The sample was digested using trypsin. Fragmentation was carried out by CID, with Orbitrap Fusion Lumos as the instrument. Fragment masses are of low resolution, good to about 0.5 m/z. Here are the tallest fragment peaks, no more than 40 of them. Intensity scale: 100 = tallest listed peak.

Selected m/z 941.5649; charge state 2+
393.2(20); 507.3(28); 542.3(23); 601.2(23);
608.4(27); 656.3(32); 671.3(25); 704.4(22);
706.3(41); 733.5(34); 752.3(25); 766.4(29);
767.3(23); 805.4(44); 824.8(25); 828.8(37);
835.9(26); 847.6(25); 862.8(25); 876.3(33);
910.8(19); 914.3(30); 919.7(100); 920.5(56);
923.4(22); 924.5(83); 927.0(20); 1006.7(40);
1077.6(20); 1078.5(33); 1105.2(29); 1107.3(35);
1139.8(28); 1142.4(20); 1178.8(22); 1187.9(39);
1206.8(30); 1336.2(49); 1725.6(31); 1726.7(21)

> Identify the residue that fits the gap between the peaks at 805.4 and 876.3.
The two peaks differ by 70.9; this matches alanine (A), residue mass 71.0.

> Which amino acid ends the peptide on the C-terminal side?
That is lysine (K).

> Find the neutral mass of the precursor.
Computed: 1881.115 Da. Method: (m/z − 1.00728) × 2.

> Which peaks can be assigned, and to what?
733.5 y2, 862.8 y3, 919.7 y4, 1006.7 y5, 1077.6 y6, 393.2 b1, 706.3 b4, 805.4 b5, 876.3 b6

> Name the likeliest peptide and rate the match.
[TMT6plex]-YLAEVASGEK[TMT6plex]K[TMT6plex] (0.99)

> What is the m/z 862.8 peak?
It is y3 at m/z 862.8: the last 3 residues (EKK), charge 1+.

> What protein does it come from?
14-3-3 protein eta (YWHAH, Q04917, Homo sapiens), residues 133 to 143 (not unique: other genes encoding it, 1).

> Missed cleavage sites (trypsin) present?
1, C-terminal to K10.

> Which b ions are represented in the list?
b1, b4, b5 and b6.